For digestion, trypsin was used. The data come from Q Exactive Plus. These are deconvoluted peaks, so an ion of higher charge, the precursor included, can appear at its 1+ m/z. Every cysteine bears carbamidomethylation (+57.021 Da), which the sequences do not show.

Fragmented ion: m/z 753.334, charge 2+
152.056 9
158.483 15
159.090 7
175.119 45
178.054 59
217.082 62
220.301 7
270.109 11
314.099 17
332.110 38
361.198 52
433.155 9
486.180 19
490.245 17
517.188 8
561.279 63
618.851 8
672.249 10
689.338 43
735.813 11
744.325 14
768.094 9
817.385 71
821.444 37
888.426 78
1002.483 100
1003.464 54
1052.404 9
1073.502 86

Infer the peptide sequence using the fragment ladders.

A neutral mass of 1504.653 Da follows from the precursor at m/z 753.334 with charge 2+.

y-ion ladder, read starting at the C-terminus, from H2O plus a proton (19.018):
y1 175.119: +156.101 = R
y2 361.198: +186.079 = W
y3 490.245: +129.047 = E
y4 561.279: +71.034 = A
y5 689.338: +128.059 = Q
y6 817.385: +128.047 = Q
y7 888.426: +71.041 = A
y8 1002.483: +114.057 = N
y9 1073.502: +71.019 = A
Taking the last y ion from MH+ leaves 432.16 = an unassigned stretch

b-ion series, N-terminus onward, starting at 1.007 (a proton):
b2 217.082: +216.075 = a gap (could be D + T, or E + S, in either order)
b3 332.110: +115.028 = D
b4 433.155: +101.045 = T

These steps get as far as {216.075}DTANAQQAEWR, leaving the gaps open.

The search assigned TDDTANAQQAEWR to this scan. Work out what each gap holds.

The gap of 216.075 is TD, calculated 216.075.
Total: 1504.654 Da calculated, 1504.653 Da from the precursor.

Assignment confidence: 0.99
Labelled peaks:
- y1+, 175.119
- y2+, 361.198
- y3+, 490.245
- y4+, 561.279
- y5+, 689.338
- y6+, 817.385
- y7+, 888.426
- y8+, 1002.483
- y9+, 1073.502
- b2+, 217.082
- b3+, 332.110
- b4+, 433.155
- b3-H2O+, 314.099
- b5-H2O+, 486.180
- b7-NH3+, 672.249
- precursor-H2O++, 744.325
- immonium W, 159.090